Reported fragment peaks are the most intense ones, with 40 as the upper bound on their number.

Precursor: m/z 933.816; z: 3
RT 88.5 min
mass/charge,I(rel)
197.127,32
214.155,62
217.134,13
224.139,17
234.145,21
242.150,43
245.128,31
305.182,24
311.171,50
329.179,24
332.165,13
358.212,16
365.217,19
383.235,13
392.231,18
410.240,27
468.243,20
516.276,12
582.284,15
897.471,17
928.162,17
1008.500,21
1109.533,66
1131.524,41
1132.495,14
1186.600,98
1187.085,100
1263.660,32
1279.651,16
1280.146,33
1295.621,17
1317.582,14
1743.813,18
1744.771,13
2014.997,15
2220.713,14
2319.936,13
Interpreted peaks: none
Top hit: no reliable match

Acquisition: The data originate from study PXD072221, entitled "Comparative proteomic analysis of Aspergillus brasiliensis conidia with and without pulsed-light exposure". Sample species: Aspergillus brasiliensis CBS 101740. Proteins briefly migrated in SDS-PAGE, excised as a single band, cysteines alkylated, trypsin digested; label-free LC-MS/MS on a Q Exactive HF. Conditions of this sample: strain: CBS 101740; material: conidia; treatment: pulsed light; dose: 1.24 J/cm2. The peptides come from proteins digested with trypsin. The measurements were made on Q Exactive HF.